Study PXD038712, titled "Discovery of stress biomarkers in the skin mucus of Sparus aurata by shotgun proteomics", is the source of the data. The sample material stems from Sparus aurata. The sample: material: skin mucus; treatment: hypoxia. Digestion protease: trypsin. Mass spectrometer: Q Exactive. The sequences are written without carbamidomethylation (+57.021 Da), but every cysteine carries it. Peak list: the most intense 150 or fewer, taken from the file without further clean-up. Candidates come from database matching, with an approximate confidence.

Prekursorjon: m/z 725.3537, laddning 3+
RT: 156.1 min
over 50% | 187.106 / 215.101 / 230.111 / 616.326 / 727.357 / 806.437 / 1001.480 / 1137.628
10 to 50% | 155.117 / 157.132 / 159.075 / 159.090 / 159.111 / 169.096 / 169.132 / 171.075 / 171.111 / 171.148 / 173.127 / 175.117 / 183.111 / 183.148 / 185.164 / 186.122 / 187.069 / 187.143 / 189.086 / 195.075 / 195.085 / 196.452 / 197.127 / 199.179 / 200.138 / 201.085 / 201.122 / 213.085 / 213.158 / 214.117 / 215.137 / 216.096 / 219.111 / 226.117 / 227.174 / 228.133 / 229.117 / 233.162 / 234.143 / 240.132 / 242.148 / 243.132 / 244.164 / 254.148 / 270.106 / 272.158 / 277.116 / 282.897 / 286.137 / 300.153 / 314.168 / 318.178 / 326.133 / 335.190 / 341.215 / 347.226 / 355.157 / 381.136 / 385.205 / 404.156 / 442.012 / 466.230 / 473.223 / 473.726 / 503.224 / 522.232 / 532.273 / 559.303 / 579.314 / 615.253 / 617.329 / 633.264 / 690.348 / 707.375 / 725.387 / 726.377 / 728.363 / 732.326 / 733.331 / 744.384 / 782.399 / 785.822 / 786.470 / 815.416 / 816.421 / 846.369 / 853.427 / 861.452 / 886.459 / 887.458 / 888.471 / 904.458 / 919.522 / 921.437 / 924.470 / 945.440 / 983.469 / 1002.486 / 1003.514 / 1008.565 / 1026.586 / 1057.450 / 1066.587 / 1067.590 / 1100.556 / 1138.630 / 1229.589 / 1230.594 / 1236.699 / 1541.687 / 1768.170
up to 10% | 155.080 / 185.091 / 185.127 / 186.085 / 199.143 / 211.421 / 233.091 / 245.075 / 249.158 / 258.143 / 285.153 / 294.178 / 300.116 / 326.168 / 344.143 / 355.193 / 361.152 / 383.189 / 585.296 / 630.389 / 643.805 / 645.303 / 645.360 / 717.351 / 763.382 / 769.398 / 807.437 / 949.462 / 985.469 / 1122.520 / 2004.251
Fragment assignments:
m/z 616.326: y6
m/z 230.111: b2
m/z 1001.480: y10
m/z 727.357: y7-NH3
m/z 815.416: y8
m/z 1100.556: y11
m/z 1229.589: y12
m/z 846.369: b8
m/z 1002.486: y10 isotope
m/z 886.459: y9
m/z 234.143: y2
m/z 559.303: y5
m/z 633.264: b6
m/z 617.329: y6 isotope
m/z 732.326: b7
m/z 816.421: y8 isotope
m/z 347.226: y3
m/z 887.458: y9 isotope
m/z 213.085: b2-NH3
m/z 326.133: EVD-H2O internal
m/z 270.106: GPD internal
m/z 744.384: y7
m/z 983.469: y10-H2O
m/z 286.137: VDA internal
m/z 733.331: b7 isotope
m/z 728.363: y7-NH3 isotope
m/z 615.253: b6-H2O
m/z 1230.594: y12 isotope
m/z 404.156: QMSG internal
m/z 945.440: b9
m/z 1057.450: b10-NH3
m/z 300.153: y6-NH3++
m/z 1541.687: b15-NH3
m/z 383.189: GPDL internal
m/z 344.143: EVD internal
m/z 285.153: GQV internal
m/z 326.168: PDL internal
m/z 361.152: b3
Ranked matches:
#1 TQMSGQVNVEVDAAQGPDLSK (99%)
Modifications: none
Chemical formula: C89H148N26O35S
Calculated mass: 2173.0321 Da
Precursor error: +3.3 ppm
Intensity explained: 32%
Species: Sparus aurata
Precursor neutral mass: 2173.039 Da
Residues whose order the peaks leave open: T1-Q2, S4-Q6, P17-D18, S20-K21